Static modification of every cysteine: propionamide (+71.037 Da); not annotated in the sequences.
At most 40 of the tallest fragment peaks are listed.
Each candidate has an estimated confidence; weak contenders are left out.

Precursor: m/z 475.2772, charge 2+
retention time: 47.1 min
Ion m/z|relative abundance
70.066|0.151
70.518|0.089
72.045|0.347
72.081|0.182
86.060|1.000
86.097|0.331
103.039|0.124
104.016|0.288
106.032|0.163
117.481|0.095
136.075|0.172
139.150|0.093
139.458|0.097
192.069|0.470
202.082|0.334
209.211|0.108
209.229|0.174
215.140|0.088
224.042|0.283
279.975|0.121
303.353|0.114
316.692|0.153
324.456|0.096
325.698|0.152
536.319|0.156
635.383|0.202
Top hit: SNLVFLTR
Match confidence: highly likely
Modified residues: none | Chemical formula: C43H72N12O12 | Matched intensity: 22% | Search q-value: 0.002 | Protein: Zinc finger protein 516 (Znf516, Q7TSH3) | Organism: Mus musculus | Neutral mass: 948.540 Da | Order not fixed by the main ion series: S1-N2, F5-R8
What each peak is:
536.319	y4
635.383	y5
202.082	b2
72.081	immonium V
86.097	immonium L/I

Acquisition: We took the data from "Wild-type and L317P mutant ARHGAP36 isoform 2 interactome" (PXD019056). The sample is from Mus musculus. NIH-3T3 cells expressing LAP-tagged ARHGAP36 (24 h post-transduction) lysed; anti-GFP capture, PreScission elution, S-protein agarose purification; on-bead DTT/acrylamide reduction-alkylation and Trypsin/LysC digestion; nanoLC-MS/MS (Q Exactive HF-X or Orbitrap Fusion), Byonic search, spectral counting. Recorded for this sample: strain: NIH-3T3; material: fibroblast cells; treatment: retroviral transduction of ARHGAP36-LAP; time: 24 hours after transduction; medium: DMEM with 10% calf serum; extract: LAP tandem affinity purification (anti-GFP and S-protein beads), on-bead digest. The peptides come from proteins digested with trypsin.